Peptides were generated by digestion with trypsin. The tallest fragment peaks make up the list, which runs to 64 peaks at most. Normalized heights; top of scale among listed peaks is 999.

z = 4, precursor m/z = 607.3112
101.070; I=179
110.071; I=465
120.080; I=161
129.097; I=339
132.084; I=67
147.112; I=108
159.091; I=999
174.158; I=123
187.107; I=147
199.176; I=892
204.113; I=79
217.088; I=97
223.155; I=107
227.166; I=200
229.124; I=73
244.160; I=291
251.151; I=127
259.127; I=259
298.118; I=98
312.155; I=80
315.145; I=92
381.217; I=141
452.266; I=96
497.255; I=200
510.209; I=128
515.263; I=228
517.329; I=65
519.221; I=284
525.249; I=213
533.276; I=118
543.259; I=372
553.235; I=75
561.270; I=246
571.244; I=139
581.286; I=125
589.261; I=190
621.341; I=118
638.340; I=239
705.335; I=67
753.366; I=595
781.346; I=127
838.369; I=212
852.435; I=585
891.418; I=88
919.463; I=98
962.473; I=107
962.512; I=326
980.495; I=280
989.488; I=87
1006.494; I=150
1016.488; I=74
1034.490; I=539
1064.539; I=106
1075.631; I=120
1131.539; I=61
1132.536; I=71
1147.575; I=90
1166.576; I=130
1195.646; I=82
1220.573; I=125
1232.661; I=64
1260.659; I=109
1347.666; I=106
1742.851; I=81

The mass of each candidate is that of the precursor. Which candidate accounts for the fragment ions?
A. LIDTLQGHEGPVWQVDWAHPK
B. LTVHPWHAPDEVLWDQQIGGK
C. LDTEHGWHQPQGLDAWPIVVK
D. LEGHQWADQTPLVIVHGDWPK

LIDTLQGHEGPVWQVDWAHPK, listed as A. Count of matched b and y ions: 10 for A, 1 for B, 1 for C and 1 for D.

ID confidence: firm
Fragment assignments: {"101.070": "Imm-Q", "110.071": "Imm-H", "147.112": "y1", "159.091": "Imm-W", "452.266": "y4", "510.209": "int DWAH", "638.340": "y5", "753.366": "y6", "852.435": "y7", "962.473": "y8-H2O", "980.495": "y8", "1064.539": "b10", "1166.576": "y9", "1232.661": "a12", "1260.659": "b12", "1742.851": "y15"}